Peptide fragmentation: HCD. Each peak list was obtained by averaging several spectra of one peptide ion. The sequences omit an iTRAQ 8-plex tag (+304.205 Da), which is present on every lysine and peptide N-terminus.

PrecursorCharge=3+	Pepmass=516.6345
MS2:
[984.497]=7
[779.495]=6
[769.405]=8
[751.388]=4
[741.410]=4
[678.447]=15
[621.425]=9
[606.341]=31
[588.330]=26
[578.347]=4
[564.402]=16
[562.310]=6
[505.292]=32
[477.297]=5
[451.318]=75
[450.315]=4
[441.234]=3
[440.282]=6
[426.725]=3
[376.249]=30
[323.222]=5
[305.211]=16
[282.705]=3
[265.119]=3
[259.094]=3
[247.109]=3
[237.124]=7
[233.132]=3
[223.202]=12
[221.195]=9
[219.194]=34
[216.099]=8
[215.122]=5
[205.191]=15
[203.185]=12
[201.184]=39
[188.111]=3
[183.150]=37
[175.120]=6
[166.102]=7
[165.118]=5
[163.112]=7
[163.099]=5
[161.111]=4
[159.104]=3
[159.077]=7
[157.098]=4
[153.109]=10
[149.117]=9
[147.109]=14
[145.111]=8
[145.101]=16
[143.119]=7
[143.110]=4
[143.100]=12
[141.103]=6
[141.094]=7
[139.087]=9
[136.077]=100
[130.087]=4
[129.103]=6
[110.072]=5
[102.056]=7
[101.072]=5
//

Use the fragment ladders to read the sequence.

A precursor at m/z 516.6345 with charge 3+ means a neutral mass of 1546.882 Da.

y series read C-terminus first; origin at water plus a proton (19.018):
y1 451.318: +432.300 = K(+304.21)
y2 564.402: +113.084 = L/I
y3 621.425: +57.023 = G
y4 678.447: +57.022 = G
y5 779.495: +101.048 = T
From the last y ion to the intact peptide (MH+): 768.39 = a gap that this step does not resolve

b ions read from the N-terminal end; the starting point is a proton (1.007):
b1 376.249: +375.242 = A with the terminal +304.21
b2 505.292: +129.043 = E
b3 606.341: +101.049 = T
b4 769.405: +163.064 = Y
b? 984.497: +215.092 = tentatively N + T, or Q + S, order unknown
The last b ion falls 545.38 short of MH+ minus water, which corresponds to tentatively K(+304.21) + L/I, order unknown

The peptide assignment is AETYTGGLK, for which the calculated mass is 1546.882 Da. The mass differences alone cannot distinguish L from I.

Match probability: 99%
Labelled peaks:
y1+	451.318
y2+	564.402
y2++	282.705
y3+	621.425
y4+	678.447
y5+	779.495
b1+	376.249
b2+	505.292
b3+	606.341
b4+	769.405
b7+	984.497
b3-H2O+	588.330
b4-H2O+	751.388
a2+	477.297
a3+	578.347
a4+	741.410
int(TG)	159.077
int(TGG)	216.099
int(TY-CO)	237.124
int(TY-H2O)	247.109
int(TY)	265.119
imm E	102.056
imm Y	136.077
whole tag	305.211